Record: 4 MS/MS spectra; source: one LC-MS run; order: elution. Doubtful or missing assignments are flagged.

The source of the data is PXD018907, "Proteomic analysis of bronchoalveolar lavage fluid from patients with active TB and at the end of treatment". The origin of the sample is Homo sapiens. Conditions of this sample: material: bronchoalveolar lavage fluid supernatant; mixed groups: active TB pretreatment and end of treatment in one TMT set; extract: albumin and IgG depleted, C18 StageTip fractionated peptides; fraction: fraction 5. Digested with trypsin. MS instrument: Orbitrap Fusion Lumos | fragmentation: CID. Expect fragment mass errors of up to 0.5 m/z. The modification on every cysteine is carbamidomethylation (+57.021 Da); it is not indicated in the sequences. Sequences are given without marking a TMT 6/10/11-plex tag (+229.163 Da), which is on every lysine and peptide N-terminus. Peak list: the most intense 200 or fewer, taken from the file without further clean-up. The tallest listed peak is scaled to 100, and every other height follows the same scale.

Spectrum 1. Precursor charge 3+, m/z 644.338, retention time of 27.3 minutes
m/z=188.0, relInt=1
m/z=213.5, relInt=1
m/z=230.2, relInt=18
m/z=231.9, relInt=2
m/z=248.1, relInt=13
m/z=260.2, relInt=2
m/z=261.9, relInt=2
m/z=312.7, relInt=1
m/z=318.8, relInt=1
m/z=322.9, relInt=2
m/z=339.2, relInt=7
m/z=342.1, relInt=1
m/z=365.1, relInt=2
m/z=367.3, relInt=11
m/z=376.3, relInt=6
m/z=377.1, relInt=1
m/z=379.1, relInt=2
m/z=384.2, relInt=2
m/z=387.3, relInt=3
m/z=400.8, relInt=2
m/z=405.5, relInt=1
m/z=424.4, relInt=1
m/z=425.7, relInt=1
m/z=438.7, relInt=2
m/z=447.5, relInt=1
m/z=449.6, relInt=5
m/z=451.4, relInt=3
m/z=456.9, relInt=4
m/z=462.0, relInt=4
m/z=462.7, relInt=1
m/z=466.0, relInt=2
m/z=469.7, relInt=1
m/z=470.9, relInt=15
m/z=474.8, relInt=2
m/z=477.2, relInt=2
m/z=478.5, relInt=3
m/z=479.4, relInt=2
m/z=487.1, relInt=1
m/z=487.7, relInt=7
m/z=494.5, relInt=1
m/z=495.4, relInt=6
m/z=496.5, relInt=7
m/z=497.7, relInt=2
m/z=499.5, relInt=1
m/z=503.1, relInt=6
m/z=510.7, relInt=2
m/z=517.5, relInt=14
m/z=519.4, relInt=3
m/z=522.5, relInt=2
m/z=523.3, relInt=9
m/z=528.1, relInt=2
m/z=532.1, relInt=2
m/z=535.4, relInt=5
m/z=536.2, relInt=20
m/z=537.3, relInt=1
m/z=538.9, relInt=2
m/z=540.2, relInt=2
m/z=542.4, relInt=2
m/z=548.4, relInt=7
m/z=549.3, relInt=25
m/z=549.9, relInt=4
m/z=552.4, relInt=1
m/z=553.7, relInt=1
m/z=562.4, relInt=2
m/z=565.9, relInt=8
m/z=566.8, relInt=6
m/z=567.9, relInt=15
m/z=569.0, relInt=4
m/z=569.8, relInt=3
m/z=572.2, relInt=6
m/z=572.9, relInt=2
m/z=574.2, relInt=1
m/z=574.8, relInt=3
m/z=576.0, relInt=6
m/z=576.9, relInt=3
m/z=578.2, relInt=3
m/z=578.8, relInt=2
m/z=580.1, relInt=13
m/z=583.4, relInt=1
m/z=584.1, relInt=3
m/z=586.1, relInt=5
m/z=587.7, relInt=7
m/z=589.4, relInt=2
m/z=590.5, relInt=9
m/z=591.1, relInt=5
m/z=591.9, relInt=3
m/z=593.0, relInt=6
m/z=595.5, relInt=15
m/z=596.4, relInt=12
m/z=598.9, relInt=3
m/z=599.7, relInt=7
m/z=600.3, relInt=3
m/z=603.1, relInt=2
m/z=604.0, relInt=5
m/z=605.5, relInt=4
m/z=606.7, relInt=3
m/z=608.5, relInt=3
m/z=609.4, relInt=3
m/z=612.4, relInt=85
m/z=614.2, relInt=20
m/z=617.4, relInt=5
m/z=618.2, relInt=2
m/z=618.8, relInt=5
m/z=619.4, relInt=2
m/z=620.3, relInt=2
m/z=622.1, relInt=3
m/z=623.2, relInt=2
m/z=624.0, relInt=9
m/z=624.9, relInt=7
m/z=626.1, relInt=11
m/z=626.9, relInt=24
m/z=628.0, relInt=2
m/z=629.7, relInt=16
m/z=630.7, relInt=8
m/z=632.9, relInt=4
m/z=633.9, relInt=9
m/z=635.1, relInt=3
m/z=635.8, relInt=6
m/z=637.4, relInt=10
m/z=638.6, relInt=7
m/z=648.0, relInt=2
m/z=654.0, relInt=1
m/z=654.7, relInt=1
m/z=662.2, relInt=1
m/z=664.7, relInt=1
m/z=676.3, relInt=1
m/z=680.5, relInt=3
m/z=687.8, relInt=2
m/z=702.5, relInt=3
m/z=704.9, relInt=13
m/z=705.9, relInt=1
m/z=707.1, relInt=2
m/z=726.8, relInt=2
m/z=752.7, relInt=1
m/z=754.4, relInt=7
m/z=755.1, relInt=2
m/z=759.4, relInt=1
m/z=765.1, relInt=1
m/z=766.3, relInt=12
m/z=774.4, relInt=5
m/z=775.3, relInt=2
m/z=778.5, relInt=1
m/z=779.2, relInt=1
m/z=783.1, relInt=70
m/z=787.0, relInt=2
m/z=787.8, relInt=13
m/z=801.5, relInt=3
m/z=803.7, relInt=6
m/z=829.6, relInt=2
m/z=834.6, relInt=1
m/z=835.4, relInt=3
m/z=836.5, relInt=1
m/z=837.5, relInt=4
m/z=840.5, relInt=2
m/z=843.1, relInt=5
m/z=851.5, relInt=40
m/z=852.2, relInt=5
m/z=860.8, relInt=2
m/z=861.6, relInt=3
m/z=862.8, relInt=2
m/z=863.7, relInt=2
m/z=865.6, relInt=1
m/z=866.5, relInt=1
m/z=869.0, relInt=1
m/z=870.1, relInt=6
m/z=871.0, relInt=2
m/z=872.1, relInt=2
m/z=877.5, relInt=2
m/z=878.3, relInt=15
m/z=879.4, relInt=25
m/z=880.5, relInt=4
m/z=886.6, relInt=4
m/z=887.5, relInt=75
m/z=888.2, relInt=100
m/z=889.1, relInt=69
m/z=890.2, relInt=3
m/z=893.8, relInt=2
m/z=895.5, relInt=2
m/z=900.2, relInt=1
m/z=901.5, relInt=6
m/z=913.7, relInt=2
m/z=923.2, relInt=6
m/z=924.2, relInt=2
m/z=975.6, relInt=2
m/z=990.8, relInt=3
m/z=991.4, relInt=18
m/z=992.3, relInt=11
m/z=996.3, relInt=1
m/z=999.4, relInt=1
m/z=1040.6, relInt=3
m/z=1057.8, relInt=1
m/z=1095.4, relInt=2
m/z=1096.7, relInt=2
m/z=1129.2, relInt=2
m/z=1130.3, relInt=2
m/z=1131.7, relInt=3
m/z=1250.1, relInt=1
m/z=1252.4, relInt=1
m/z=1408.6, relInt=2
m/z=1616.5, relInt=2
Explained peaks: 783.1 y11 2+, 536.2 y2, 991.4 y6, 470.9 b6 2+, 704.9 y9 2+, 766.3 y4, 992.3 y6 isotope, 367.3 b1, 637.4 y3, 523.3 b3, 339.2 a1, 754.4 y10 2+, 376.3 y1, 495.4 a3, 537.3 y2 isotope, 377.1 y1 isotope
Candidate peptides:
* HGVTCRPQETCK | 99%

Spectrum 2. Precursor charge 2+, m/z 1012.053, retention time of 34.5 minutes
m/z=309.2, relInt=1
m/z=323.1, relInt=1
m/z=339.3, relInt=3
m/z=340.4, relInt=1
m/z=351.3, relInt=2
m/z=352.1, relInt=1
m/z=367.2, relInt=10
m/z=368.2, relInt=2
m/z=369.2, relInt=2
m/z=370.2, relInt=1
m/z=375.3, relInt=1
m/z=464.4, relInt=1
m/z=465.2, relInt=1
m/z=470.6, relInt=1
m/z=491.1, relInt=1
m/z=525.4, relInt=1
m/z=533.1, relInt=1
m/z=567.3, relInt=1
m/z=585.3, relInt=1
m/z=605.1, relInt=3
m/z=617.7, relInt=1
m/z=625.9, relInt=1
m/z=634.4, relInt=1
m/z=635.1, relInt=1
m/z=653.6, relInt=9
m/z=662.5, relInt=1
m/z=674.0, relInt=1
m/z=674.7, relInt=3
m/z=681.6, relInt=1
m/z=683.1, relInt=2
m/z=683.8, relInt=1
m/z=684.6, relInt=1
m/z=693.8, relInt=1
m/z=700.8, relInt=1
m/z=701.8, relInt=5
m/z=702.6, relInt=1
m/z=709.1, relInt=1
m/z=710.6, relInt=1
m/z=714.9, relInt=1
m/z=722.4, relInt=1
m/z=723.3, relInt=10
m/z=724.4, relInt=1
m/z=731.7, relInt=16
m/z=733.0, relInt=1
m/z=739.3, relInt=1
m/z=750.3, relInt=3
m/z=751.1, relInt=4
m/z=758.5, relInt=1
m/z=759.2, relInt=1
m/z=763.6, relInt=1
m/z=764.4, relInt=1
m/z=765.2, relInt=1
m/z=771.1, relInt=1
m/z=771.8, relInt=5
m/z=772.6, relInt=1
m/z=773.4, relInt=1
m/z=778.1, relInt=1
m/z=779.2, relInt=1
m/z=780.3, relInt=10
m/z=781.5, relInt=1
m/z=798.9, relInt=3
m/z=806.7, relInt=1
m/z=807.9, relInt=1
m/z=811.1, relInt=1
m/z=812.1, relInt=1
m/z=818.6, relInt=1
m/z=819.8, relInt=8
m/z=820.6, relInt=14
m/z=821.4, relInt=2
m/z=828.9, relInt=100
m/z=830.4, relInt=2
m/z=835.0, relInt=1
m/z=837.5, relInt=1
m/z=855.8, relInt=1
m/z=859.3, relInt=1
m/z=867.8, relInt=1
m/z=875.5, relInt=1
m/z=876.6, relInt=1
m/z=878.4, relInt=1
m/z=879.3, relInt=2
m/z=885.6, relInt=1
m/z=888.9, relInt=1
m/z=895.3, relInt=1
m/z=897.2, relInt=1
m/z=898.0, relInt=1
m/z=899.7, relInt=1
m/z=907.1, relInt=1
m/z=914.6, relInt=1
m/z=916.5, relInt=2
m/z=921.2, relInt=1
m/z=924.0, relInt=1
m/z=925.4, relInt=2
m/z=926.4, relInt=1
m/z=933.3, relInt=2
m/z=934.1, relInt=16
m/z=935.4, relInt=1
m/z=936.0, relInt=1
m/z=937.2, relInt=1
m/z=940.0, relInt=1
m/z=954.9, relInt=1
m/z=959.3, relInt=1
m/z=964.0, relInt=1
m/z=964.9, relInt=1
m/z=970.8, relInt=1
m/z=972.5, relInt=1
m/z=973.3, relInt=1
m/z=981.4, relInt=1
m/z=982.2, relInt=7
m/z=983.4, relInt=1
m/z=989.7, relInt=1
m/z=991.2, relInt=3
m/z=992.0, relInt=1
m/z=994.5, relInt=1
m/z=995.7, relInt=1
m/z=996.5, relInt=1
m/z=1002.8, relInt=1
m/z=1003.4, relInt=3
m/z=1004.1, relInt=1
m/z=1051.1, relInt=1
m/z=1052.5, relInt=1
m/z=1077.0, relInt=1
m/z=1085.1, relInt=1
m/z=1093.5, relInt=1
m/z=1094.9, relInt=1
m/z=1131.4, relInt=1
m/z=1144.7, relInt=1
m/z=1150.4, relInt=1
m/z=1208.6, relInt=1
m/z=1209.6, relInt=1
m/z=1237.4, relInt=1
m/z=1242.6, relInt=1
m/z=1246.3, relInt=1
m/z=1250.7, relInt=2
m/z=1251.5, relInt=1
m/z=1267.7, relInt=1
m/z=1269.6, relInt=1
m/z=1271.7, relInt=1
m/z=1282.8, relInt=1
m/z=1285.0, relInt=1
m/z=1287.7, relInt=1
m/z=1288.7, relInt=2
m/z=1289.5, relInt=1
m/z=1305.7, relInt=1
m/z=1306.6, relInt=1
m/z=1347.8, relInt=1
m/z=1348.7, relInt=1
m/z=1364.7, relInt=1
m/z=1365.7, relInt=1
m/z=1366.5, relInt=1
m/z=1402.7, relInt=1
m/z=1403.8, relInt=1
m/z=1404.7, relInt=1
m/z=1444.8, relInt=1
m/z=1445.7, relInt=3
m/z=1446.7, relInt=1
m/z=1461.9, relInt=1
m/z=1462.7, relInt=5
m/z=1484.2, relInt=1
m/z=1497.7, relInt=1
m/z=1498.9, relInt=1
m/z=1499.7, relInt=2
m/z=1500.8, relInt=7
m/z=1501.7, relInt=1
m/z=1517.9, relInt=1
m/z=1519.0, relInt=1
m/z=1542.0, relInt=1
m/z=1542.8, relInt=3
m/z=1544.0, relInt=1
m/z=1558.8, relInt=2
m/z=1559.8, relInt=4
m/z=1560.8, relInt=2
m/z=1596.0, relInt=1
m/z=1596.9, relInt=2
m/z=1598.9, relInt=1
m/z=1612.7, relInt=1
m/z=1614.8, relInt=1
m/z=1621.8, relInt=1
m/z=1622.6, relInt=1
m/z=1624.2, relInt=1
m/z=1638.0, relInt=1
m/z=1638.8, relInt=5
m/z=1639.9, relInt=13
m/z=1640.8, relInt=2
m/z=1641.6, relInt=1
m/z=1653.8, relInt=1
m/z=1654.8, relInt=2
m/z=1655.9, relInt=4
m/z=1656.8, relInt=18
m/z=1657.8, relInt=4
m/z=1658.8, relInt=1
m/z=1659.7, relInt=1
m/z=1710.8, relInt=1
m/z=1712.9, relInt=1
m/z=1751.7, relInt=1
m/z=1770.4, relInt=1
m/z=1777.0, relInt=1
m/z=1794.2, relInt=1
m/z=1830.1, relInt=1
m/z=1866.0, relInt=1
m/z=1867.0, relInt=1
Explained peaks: 828.9 y14 2+, 1656.8 y14, 731.7 y12 2+, 1639.9 y14-NH3, 723.3 y12-NH3 2+ or y12-H2O 2+, 780.3 y13 2+, 367.2 b1, 1638.8 y14-H2O, 1462.7 y12, 1657.8 y14 isotope, 1559.8 y13, 339.3 a1, 1445.7 y12-NH3, 1542.8 y13-NH3, 1654.8 b12, 368.2 b1 isotope, 1640.8 y14-NH3 isotope, 1560.8 y13 isotope, 1446.7 y12-NH3 isotope
Candidate peptides:
* HPPPPPFQN(deam)QQRPPR | 60%
* HPPPPPFQ(deam)NQQRPPR | 10%
* HPPPPPFQNQ(deam)QRPPR | 10%
* HPPPPPFQNQQ(deam)RPPR | 5%

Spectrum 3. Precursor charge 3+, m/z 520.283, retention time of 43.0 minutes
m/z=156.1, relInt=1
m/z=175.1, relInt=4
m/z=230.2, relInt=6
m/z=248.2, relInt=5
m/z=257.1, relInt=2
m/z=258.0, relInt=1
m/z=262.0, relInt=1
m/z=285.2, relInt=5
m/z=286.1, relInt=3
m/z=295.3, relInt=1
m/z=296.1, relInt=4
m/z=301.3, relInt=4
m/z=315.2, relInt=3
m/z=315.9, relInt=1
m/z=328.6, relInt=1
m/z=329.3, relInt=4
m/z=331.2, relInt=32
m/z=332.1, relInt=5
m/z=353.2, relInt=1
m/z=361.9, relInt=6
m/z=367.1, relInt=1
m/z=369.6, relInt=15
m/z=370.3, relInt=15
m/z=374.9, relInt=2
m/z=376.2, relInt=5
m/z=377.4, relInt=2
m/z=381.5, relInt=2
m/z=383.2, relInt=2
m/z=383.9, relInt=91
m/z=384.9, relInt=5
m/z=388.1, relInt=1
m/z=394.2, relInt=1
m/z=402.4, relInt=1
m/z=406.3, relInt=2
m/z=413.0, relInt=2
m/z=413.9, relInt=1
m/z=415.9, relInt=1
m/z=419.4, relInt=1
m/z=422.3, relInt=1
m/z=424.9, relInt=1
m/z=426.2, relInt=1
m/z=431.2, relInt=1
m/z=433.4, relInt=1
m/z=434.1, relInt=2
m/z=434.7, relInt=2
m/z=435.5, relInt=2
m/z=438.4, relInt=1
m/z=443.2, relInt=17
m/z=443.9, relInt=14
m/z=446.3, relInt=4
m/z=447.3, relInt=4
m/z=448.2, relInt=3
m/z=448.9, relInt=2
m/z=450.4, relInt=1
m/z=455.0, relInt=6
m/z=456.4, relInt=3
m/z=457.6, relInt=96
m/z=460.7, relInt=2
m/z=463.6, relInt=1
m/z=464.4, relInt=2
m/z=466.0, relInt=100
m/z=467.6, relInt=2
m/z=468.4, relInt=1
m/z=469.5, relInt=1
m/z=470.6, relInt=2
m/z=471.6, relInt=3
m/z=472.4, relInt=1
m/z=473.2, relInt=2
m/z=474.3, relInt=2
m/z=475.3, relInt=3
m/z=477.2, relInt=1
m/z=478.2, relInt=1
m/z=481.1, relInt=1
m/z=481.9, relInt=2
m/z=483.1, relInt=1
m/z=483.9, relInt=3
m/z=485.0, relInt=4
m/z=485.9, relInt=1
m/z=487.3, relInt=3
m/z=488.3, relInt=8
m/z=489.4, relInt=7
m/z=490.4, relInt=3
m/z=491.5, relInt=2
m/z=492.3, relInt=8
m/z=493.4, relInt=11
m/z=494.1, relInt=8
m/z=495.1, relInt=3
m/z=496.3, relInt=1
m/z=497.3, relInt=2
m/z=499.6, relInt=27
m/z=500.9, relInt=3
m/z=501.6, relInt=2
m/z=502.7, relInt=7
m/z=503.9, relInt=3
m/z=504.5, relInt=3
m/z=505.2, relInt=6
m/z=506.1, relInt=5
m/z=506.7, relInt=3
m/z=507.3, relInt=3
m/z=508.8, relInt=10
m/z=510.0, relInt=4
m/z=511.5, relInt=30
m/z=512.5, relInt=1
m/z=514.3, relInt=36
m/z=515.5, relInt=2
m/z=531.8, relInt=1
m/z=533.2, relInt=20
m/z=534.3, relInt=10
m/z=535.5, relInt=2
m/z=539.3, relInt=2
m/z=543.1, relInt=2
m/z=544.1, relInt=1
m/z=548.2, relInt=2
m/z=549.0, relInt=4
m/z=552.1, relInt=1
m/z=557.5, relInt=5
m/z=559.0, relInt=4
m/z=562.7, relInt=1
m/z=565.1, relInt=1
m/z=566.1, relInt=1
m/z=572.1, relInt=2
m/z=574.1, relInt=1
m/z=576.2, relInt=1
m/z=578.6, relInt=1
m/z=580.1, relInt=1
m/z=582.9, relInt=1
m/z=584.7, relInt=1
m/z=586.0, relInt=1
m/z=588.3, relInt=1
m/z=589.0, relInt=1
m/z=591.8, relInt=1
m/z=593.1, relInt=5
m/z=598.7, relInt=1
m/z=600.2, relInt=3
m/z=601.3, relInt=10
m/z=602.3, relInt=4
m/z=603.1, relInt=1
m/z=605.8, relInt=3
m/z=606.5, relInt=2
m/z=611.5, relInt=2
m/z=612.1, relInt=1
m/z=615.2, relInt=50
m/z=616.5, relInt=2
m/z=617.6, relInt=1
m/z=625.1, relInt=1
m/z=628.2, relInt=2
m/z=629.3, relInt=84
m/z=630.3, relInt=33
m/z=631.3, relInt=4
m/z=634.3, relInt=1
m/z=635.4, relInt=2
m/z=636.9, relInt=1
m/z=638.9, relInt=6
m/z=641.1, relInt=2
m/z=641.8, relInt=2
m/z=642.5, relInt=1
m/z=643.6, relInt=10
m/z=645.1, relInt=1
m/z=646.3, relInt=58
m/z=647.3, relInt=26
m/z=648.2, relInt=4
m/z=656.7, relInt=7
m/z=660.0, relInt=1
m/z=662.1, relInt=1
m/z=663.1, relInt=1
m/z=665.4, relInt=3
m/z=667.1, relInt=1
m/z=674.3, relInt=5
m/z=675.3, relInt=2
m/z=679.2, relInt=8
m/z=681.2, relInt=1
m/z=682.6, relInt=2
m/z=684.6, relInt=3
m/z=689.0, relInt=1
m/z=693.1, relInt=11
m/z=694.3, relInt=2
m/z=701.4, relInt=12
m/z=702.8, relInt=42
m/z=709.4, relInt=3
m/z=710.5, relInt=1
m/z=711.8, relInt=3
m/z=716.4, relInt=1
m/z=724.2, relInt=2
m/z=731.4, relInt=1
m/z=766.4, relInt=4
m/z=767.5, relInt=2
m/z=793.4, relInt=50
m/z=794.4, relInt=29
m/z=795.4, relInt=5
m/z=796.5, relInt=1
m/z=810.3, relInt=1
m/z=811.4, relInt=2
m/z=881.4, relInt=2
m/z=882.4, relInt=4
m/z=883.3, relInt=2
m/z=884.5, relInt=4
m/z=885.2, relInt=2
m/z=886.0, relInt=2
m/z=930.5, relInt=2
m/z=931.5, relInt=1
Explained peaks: 466.0 y8 2+, 457.6 b5 2+, 383.9 b4 2+, 629.3 b3, 646.3 y6, 615.2 b8 2+, 793.4 y7, 630.3 b3 isotope, 331.2 y3, 794.4 y7 isotope, 647.3 y6 isotope, 533.2 y5, 693.1 b10 2+, 601.3 a3, 643.6 b9 2+, 492.3 b2, 766.4 b4, 446.3 y4, 175.1 y1, 767.5 b4 isotope, 930.5 y8, 931.5 y8 isotope
Candidate peptides:
* VYHHFISDGVR | 99%

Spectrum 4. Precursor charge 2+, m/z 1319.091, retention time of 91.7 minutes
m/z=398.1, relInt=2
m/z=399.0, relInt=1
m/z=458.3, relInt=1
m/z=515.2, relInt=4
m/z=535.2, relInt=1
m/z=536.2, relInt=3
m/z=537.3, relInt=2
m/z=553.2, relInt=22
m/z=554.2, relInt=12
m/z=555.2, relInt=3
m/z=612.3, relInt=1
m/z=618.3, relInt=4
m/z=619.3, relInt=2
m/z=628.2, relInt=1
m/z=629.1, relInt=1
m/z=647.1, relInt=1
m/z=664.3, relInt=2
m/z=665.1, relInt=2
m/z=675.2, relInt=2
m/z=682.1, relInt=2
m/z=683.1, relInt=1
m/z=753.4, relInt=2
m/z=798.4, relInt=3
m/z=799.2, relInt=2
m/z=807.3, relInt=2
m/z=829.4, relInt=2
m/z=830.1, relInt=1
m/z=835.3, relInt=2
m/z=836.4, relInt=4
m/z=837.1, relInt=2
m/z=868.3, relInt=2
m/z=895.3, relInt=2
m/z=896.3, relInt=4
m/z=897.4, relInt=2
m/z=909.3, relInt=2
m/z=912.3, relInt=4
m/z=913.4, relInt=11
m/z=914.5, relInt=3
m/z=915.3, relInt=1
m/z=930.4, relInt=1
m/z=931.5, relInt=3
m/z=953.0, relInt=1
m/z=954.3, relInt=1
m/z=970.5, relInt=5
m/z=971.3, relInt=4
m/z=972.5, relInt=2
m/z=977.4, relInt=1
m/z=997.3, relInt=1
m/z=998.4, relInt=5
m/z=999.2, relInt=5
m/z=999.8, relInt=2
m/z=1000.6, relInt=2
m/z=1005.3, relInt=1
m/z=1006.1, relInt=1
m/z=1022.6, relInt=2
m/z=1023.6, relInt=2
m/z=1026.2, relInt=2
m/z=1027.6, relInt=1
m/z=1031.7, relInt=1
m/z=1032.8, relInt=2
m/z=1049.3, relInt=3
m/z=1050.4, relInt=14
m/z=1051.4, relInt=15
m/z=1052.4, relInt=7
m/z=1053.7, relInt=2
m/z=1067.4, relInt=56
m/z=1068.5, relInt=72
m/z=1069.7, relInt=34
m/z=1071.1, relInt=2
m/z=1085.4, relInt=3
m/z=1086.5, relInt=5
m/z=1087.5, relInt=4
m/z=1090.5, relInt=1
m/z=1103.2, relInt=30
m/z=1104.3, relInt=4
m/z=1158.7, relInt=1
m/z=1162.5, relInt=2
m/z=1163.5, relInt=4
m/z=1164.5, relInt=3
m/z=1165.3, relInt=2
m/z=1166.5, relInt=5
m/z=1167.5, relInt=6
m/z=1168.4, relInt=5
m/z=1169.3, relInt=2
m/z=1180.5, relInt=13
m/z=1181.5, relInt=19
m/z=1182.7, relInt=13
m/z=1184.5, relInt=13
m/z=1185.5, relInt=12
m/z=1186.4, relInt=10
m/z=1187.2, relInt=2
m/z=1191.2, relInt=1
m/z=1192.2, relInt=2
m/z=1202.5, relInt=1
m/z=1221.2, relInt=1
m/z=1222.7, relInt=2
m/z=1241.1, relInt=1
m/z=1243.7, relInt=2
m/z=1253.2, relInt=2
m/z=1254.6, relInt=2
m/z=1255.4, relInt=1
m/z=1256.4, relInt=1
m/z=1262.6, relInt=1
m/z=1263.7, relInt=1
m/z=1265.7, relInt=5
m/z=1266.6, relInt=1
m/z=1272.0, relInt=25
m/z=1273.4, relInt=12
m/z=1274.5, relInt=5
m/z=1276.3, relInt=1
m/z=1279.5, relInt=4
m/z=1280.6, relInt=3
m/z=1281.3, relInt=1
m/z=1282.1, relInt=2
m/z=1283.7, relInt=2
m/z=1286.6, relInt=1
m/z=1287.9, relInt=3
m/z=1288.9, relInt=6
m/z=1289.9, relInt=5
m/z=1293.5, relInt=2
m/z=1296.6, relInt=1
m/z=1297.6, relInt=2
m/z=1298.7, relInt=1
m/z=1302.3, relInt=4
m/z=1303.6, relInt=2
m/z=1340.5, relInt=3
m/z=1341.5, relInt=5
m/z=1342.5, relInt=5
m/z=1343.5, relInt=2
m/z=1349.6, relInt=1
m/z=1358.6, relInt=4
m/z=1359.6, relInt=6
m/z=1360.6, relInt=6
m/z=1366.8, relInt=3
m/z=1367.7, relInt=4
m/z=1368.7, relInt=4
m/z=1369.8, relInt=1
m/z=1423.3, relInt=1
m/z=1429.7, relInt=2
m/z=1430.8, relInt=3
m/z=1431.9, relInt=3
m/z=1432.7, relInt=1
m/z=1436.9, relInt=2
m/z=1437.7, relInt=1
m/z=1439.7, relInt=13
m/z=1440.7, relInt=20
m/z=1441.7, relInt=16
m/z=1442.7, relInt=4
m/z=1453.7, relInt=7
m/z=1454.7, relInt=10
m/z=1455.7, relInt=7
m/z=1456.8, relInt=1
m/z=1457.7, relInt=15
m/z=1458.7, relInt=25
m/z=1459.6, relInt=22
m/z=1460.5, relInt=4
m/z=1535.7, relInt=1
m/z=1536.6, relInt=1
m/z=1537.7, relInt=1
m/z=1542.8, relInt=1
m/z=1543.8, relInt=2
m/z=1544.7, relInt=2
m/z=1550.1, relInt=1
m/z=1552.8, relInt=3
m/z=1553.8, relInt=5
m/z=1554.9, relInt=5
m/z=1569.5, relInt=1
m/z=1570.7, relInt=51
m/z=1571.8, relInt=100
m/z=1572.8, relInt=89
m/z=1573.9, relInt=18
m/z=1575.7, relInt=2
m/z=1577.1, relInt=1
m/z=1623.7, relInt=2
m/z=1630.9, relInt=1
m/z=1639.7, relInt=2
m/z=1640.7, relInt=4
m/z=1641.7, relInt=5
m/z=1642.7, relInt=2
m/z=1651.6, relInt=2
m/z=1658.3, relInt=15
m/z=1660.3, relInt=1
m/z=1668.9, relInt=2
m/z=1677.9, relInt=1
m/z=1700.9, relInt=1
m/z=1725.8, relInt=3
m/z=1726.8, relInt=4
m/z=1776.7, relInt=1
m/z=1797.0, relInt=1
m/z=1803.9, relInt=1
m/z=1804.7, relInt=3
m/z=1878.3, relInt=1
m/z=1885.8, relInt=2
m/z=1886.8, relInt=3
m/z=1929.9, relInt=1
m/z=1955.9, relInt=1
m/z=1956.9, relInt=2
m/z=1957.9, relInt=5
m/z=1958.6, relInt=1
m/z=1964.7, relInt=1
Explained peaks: 1067.4 y9, 1570.7 b12, 553.2 y4, 1440.7 b11-NH3, 1441.7 b11-NH3 isotope, 1457.7 b11, 1050.4 y9-NH3, 1180.5 y10, 1184.5 b8, 1439.7 b11-H2O, 1185.5 b8 isotope, 913.4 y7, 1453.7 y13, 1166.5 b8-H2O, 998.4 b6, 896.3 y7-NH3, 1163.5 y10-NH3, 1358.6 b10, 1279.5 y11, 618.3 b3, 1085.4 b7, 536.2 y4-NH3, 1164.5 y10-NH3 isotope, 914.5 y7 isotope, 1280.6 y11 isotope, 1366.8 y12, 1340.5 b10-H2O, 1429.7 a11, 895.3 y7-H2O, 897.4 y7-NH3 isotope, 664.3 y5-H2O, 1162.5 y10-H2O, 619.3 b3 isotope
Candidate peptides:
* DLCGCYSVSSVLPGCAEPWNH | 99%